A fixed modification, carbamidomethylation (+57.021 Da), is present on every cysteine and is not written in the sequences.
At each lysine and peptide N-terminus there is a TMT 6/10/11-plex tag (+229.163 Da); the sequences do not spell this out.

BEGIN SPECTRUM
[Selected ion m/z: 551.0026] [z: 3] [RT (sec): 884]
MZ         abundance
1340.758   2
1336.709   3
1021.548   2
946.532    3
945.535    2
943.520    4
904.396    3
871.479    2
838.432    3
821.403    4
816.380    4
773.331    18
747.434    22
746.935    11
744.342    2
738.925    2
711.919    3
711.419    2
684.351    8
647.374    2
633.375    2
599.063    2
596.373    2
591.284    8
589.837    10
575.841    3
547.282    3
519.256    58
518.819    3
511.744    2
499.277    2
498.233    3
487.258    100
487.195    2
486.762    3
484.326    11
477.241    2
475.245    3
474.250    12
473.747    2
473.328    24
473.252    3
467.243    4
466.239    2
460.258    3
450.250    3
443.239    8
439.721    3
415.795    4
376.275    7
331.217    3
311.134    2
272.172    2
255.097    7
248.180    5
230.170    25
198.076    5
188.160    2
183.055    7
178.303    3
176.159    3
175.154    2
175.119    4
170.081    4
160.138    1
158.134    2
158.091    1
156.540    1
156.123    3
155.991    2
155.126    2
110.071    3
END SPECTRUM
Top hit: TESHHKPK
Reliability: confident
Mods: only the fixed ones
Monoisotopic mass: 1649.9822 Da
Precursor error: +2.3 ppm
Intensity explained: 21%
Bond coverage: 6 of 7
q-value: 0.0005
Ion assignments: 230.170 = whole tag, 473.328 = y2, 484.326 = y4^2+, 589.837 = b6^2+, 684.351 = b4, 376.275 = y1, 821.403 = b5, 415.795 = y3^2+, 460.258 = b2, 110.071 = imm(H), 331.217 = b1, 596.373 = y6^2+

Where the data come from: Species listed for the study: Homo sapiens and Mus musculus. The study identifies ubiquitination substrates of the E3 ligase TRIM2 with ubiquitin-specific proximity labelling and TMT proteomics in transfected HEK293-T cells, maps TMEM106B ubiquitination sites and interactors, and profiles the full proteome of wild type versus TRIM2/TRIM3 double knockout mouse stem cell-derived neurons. The sample: method: TMT isobaric labelling, high pH reversed-phase fractionation, nanoLC-MS/MS DDA; fraction: fraction 11. Protease: trypsin. Fragmentation | HCD.